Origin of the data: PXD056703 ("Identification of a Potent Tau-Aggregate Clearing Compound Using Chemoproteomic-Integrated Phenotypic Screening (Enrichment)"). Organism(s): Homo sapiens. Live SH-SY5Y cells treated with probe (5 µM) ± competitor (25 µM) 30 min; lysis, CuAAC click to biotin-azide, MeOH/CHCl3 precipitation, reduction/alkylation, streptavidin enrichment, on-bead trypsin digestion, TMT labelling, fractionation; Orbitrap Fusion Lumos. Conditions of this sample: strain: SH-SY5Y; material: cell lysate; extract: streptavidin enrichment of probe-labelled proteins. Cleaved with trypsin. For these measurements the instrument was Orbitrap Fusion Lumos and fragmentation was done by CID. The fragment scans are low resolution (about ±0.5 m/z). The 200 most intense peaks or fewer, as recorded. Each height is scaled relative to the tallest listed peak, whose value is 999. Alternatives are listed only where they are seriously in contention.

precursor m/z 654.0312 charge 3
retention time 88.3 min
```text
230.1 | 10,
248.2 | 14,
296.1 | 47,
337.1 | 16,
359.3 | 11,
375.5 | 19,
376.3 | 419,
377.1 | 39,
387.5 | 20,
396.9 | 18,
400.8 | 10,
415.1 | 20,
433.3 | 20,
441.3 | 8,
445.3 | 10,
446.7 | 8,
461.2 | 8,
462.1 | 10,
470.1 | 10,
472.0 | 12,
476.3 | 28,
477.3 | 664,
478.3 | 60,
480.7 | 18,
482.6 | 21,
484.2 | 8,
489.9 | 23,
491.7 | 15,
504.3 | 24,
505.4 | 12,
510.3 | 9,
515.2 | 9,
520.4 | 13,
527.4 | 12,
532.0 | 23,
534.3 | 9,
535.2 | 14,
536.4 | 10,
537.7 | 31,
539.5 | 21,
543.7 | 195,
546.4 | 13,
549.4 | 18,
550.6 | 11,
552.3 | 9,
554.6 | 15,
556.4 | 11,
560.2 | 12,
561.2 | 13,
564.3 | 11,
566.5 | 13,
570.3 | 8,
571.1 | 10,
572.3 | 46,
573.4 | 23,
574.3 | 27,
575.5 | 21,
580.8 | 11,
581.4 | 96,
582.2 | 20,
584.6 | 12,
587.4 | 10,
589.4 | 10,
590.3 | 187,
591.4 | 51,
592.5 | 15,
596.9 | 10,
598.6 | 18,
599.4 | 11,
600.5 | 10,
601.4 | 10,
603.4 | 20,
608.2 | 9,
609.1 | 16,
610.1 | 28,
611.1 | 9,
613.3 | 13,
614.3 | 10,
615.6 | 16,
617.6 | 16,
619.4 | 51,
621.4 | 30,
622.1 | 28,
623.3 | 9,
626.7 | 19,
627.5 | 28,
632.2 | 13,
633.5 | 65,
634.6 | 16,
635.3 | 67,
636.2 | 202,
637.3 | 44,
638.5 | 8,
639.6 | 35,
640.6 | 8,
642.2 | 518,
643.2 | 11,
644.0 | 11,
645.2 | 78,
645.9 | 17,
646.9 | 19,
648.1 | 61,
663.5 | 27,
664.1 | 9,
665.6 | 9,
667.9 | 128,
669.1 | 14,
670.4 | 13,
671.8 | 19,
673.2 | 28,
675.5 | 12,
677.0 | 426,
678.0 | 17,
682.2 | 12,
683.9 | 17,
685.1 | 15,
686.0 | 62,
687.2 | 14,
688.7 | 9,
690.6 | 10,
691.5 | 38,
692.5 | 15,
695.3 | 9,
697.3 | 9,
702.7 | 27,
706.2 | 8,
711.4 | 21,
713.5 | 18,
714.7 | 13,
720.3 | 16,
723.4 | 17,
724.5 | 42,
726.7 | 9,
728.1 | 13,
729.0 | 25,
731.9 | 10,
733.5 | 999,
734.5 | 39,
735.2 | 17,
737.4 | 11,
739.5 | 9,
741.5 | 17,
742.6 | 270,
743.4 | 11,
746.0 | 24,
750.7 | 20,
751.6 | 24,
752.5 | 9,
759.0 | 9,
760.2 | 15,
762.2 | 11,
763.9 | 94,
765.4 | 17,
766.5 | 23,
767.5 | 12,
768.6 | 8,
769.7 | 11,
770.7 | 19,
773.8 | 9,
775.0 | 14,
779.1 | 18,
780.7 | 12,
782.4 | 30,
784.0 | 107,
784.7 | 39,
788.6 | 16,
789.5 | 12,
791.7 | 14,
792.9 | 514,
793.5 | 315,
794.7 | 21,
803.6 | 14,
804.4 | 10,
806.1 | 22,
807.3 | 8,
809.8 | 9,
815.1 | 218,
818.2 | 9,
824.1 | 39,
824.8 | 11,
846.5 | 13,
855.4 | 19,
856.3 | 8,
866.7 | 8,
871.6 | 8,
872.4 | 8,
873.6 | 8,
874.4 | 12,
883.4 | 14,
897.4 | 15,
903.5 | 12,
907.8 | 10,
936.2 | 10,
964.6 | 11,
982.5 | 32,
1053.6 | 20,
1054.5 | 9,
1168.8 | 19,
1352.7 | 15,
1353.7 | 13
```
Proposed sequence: LSLPQNETVADTTLTK(tmt)
Conf.: 0.99
Calculated monoisotopic mass: 1959.0727 Da
Precursor error: -0.5 ppm
Matched intensity: 51%
Bond coverage: 8 of 15
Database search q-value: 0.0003
Organism: Homo sapiens
Neutral mass: 1959.072 Da
Residues the ladder does not order: L1-L3, P4-Q5, N6-E7, T8-V9, A10-T12
Peak identities: 376.3 = y(1); 477.3 = y(2); 590.3 = y(3); 691.5 = y(4); 489.9 = y(7)++; 711.4 = y(11)++; 824.1 = y(13)++; 782.4 = b(7); 982.5 = b(9); 686.0 = b(13)++; 742.6 = b(14)++; 792.9 = b(15)++; 815.1 = y(13)-H2O++; 636.2 = b(6)-NH3; 677.0 = b(13)-H2O++; 733.5 = b(14)-H2O++; 784.0 = b(15)-H2O++; 377.1 = y(1) 13C; 478.3 = y(2) 13C; 591.4 = y(3) 13C; 637.3 = b(6)-NH3 13C; 692.5 = y(4) 13C